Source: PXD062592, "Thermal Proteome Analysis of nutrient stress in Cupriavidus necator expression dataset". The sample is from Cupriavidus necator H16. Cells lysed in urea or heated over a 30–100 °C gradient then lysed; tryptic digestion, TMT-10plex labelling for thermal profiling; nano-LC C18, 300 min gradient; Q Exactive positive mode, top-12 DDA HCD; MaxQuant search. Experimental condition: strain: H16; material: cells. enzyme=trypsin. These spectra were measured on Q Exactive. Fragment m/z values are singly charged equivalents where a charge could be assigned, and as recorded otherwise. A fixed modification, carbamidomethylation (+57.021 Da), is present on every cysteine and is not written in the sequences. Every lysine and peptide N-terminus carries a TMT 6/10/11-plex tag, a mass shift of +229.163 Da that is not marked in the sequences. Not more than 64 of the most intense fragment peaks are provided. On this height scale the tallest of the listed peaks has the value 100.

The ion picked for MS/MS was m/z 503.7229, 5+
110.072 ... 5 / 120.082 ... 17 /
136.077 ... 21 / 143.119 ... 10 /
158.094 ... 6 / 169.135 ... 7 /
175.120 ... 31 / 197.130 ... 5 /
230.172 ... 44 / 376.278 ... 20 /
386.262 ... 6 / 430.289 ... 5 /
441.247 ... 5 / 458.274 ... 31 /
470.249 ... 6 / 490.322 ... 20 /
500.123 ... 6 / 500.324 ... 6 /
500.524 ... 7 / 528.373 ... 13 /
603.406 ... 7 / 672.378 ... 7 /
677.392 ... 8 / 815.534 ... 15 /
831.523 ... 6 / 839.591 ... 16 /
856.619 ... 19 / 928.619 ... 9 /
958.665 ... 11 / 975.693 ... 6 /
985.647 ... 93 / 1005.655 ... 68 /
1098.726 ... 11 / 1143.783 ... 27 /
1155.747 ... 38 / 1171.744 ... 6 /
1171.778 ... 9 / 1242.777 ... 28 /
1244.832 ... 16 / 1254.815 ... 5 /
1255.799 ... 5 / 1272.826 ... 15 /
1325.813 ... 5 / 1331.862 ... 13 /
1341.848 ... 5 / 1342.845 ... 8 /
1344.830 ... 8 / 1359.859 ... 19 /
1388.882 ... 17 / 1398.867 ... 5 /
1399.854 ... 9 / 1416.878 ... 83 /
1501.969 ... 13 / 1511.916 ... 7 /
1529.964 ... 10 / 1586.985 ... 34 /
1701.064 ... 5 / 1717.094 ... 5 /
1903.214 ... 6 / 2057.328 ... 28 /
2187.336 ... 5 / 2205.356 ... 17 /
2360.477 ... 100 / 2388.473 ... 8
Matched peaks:
- y7, 985.65
- b9, 1416.88
- cleaved tag, 230.17
- y9, 1155.75
- b11, 1586.99
- y4, 458.27
- y1, 175.12
- b13, 2057.33
- y10, 1242.78
- a6, 1143.78
- b3, 856.62
- b8, 1359.86
- a9, 1388.88
- F immonium, 120.08
- a7, 1244.83
- b3-17, 839.59
- b7, 1272.83
- y5, 815.53
- int(GIK), 528.37
- a10, 1501.97
- a8, 1331.86
- y8, 1098.73
- b10, 1529.96
- y6, 928.62
- b6, 1171.78
- b9-17, 1399.85
- precursor-17^5 isotope, 500.52
- y13, 1511.92
- int(PV-28), 169.14
- precursor-18^5, 500.12
- y1-17, 158.09
- precursor-17^5, 500.32
- b9-18, 1398.87
- int(PV), 197.13
- b7-18, 1254.82
- b7-17, 1255.80
- b8-18, 1341.85
- y11-18, 1325.81
- y4-17, 441.25
Rank 1: KIRFPATSGIGIKPVSR (99%)
PTMs: only the fixed ones; Calculated mass: 2513.5778 Da; Intensity explained: 66%; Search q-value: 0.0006; Protein: Isocitrate dehydrogenase [NADP] (icd1, Q0K790); Location: 187-203; Neutral mass: 2513.578 Da